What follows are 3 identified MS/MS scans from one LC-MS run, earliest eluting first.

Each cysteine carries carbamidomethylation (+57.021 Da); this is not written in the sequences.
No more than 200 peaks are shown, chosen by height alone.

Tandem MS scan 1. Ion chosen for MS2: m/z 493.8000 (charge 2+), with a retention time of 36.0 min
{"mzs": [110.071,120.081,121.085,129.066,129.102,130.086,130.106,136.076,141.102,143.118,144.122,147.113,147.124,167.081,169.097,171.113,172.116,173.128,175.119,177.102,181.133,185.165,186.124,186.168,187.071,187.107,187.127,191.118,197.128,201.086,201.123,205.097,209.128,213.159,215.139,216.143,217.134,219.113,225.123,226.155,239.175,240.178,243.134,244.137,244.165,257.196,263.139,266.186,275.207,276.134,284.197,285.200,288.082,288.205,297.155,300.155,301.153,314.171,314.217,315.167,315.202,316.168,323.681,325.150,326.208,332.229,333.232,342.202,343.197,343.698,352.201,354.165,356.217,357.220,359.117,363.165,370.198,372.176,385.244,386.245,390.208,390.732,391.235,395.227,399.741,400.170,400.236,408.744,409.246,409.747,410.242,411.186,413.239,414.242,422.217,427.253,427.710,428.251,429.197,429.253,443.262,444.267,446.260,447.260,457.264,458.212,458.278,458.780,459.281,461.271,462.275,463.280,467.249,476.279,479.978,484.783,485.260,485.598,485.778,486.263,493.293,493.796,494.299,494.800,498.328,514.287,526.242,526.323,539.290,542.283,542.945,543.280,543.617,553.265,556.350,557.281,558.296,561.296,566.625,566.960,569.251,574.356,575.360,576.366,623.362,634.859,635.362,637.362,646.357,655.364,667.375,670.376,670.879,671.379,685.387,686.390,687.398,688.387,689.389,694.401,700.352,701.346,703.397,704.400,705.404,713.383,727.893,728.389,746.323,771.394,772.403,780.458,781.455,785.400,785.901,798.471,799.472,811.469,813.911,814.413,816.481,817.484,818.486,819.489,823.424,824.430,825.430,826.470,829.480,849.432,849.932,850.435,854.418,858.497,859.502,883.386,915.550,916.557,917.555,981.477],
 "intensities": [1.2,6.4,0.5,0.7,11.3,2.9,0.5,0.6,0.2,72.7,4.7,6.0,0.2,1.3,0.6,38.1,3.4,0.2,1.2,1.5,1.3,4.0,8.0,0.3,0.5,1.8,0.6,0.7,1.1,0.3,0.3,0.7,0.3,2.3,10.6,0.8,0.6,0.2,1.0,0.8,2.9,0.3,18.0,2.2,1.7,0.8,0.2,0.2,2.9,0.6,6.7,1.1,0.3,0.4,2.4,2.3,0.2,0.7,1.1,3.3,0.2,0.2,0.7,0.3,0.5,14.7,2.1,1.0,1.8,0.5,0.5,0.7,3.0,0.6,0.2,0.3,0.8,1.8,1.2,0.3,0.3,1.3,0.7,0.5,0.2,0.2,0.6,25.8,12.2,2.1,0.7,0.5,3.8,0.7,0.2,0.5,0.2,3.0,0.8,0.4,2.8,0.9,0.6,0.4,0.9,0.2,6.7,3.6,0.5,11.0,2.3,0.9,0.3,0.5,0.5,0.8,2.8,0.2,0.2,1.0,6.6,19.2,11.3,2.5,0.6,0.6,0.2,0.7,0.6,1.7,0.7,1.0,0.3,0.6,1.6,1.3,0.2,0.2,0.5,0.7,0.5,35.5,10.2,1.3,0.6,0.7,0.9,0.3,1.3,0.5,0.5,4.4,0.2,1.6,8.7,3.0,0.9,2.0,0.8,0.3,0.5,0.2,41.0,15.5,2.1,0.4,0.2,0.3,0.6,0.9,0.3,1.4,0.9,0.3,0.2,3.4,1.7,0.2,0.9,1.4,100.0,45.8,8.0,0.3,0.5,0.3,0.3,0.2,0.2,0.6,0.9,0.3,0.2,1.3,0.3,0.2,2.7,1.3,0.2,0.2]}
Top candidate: AVLELEGKK
Confidence: probable, 90%
Lower-ranked matches: none in contention
Mods: none
Molecular formula: C44H79N11O14
Fragment assignments: 147.113 y_1, 275.207 y_2, 332.229 y_3, 461.271 y_4, 574.356 y_5, 703.397 y_6, 352.201 y_6 2+, 816.481 y_7, 408.744 y_7 2+, 915.550 y_8, 458.278 y_8 2+, 171.113 b_2, 284.197 b_3, 413.239 b_4, 526.323 b_5, 655.364 b_6, 129.102 y_1-H2O, 130.086 y_1-NH3, 257.196 y_2-H2O, 314.217 y_3-H2O, 315.202 y_3-NH3, 443.262 y_4-H2O, 556.350 y_5-H2O, 685.387 y_6-H2O, 343.197 y_6-H2O 2+, 798.471 y_7-H2O, 399.741 y_7-H2O 2+, 266.186 b_3-H2O, 395.227 b_4-H2O, 143.118 a_2, 385.244 a_4, 498.328 a_5, 493.796 precursor 2+, 185.165 VL-CO internal, 186.124 GK internal, 187.071 EG internal, 213.159 VL internal, 215.139 LE-CO internal, 225.123 LE-H2O internal, 243.134 LE internal, 297.155 EGK-H2O internal, 300.155 LEG internal, 315.167 EGK internal, 342.202 VLE internal, 354.165 ELE-H2O internal, 356.217 LEL internal, 372.176 ELE internal, 428.251 LEGK internal, 429.197 ELEG internal, 485.260 LELE internal, 130.106 y_1-H2O iso1, 144.122 a_2 iso1, 172.116 b_2 iso1, 186.168 VL-CO internal iso1, 216.143 LE-CO internal iso1, 244.137 LE internal iso1, 285.200 b_3 iso1, 316.168 EGK internal iso1, 333.232 y_3 iso1, 343.698 y_6-H2O 2+ iso1, 357.220 LEL internal iso1, 386.245 a_4 iso1, 409.246 y_7 2+ iso1, 409.747 y_7 2+ iso2, 414.242 b_4 iso1, 429.253 LEGK internal iso1, 444.267 y_4-H2O iso1, 458.780 y_8 2+ iso1, 459.281 y_8 2+ iso2, 462.275 y_4 iso1, 463.280 y_4 iso2, 486.263 LELE internal iso1, 494.299 precursor 2+ iso1, 494.800 precursor 2+ iso2, 575.360 y_5 iso1, 576.366 y_5 iso2, 686.390 y_6-H2O iso1, 687.398 y_6-H2O iso2, 704.400 y_6 iso1, 705.404 y_6 iso2, 799.472 y_7-H2O iso1, 817.484 y_7 iso1, 818.486 y_7 iso2, 819.489 y_7 iso3, 916.557 y_8 iso1, 917.555 y_8 iso2

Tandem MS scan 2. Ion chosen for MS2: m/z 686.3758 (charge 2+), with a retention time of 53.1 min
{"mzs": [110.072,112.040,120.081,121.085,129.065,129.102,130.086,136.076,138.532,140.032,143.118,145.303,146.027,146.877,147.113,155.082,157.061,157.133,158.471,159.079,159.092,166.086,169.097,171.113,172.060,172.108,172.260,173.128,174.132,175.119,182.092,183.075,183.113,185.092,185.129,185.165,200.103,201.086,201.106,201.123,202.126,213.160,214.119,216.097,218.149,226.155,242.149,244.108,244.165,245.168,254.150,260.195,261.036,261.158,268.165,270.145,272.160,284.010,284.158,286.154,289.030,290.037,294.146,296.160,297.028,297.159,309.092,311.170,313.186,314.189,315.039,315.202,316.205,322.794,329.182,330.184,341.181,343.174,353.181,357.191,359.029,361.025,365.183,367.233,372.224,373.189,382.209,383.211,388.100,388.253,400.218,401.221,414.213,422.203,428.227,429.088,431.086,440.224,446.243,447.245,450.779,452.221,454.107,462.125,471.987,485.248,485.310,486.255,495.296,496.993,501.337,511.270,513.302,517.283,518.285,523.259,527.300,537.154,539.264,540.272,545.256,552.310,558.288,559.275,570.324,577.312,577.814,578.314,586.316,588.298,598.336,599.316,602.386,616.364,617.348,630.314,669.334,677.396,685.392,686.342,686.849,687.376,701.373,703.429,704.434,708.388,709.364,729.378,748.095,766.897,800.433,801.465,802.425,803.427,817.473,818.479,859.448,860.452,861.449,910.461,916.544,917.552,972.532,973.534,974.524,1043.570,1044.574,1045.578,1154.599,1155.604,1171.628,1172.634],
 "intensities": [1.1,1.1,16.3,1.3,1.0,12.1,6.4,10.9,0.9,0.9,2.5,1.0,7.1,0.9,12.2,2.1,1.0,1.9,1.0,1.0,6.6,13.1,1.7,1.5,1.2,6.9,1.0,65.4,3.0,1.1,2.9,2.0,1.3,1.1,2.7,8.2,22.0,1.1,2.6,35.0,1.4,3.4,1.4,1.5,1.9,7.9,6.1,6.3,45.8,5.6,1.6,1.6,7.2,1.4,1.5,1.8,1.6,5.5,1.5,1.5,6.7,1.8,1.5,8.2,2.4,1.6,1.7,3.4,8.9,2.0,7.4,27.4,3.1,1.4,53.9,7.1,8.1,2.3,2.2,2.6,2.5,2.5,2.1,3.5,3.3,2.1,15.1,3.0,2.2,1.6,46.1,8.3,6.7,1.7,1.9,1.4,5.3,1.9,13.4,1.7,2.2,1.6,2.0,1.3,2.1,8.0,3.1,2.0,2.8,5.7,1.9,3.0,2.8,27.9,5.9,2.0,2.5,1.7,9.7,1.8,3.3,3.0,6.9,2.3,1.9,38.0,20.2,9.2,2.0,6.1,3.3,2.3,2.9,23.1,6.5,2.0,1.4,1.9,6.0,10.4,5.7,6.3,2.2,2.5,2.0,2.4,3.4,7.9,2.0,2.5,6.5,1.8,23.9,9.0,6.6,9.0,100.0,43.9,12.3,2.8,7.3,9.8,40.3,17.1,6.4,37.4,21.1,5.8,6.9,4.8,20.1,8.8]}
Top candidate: SIQALGWVAMAPK
Confidence: secure, 99%
Lower-ranked matches: none in contention
Mods: none
Molecular formula: C63H102N16O16S
Fragment assignments: 147.113 y_1, 244.165 y_2, 315.202 y_3, 446.243 y_4, 517.283 y_5, 802.425 y_7, 859.448 y_8, 972.532 y_9, 1043.570 y_10, 1171.628 y_11, 586.316 y_11 2+, 201.123 b_2, 329.182 b_3, 400.218 b_4, 513.302 b_5, 570.324 b_6, 129.102 y_1-H2O, 130.086 y_1-NH3, 226.155 y_2-H2O, 599.316 y_6-NH3, 1154.599 y_11-NH3, 183.113 b_2-H2O, 311.170 b_3-H2O, 382.209 b_4-H2O, 495.296 b_5-H2O, 552.310 b_6-H2O, 173.128 a_2, 372.224 a_4, 485.310 a_5, 143.118 LG-CO internal, 157.133 AL-CO internal, 169.097 AP internal, 171.113 LG internal, 172.108 QA-CO internal, 185.129 AL internal, 200.103 QA internal, 242.149 IQ internal, 244.108 GW internal, 286.154 WV internal, 313.186 IQA internal, 343.174 GWV internal, 357.191 LGW internal, 373.189 VAMA internal, 414.213 GWVA internal, 428.227 ALGW internal, 159.092 imm(W), 174.132 a_2 iso1, 201.106 QA internal iso1, 202.126 b_2 iso1, 245.168 y_2 iso1, 314.189 IQA internal iso1, 316.205 y_3 iso1, 330.184 b_3 iso1, 383.211 b_4-H2O iso1, 401.221 b_4 iso1, 447.245 y_4 iso1, 518.285 y_5 iso1, 803.427 y_7 iso1, 860.452 y_8 iso1, 861.449 y_8 iso2, 973.534 y_9 iso1, 1044.574 y_10 iso1, 1045.578 y_10 iso2, 1155.604 y_11-NH3 iso1, 1172.634 y_11 iso1

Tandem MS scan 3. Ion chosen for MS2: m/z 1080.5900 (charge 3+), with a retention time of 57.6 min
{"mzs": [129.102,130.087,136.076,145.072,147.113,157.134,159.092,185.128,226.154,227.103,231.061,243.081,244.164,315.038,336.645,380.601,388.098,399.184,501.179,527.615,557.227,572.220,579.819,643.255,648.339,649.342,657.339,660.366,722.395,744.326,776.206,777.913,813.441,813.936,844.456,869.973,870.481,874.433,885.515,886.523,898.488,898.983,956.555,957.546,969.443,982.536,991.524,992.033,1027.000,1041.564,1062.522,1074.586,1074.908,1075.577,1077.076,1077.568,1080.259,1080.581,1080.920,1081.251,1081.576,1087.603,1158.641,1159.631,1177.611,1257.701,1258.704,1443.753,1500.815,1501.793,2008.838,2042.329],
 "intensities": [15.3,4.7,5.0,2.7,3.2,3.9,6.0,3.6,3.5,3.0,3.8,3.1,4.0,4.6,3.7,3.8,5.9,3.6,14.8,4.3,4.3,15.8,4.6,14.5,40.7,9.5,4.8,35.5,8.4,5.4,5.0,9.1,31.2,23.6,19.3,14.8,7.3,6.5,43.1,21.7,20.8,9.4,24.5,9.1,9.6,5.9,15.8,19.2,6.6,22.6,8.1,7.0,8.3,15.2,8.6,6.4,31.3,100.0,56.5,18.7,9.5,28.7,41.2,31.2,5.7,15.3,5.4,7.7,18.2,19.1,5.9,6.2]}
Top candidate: KLFNHLSAVSESIQALGWVAMAPKPGPYVK at M+1
Confidence: probable, 90%
Lower-ranked matches: none in contention
Mods: none
Molecular formula: C151H236N38O39S
Fragment assignments: 147.113 y_1, 660.366 y_6, 885.515 y_8, 956.555 y_9, 1087.603 y_10, 1158.641 y_11, 579.819 y_11 2+, 1257.701 y_12, 1443.753 y_13, 722.395 y_13 2+, 1500.815 y_14, 657.339 b_12 2+, 777.913 b_14 2+, 813.441 b_15 2+, 869.973 b_16 2+, 898.488 b_17 2+, 991.524 b_18 2+, 1177.611 b_22 2+, 129.102 y_1-H2O, 130.087 y_1-NH3, 648.339 b_12-H2O 2+, 982.536 b_18-H2O 2+, 1074.586 precursor-NH3 3+, 157.134 AL-CO internal, 185.128 AL internal, 226.154 PK internal, 136.076 imm(Y), 159.092 imm(W), 813.936 b_15 2+ iso1, 870.481 b_16 2+ iso1, 886.523 y_8 iso1, 898.983 b_17 2+ iso1, 992.033 b_18 2+ iso1, 1258.704 y_12 iso1

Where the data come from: The sample analysed here came from Homo sapiens. Fragmentation | HCD.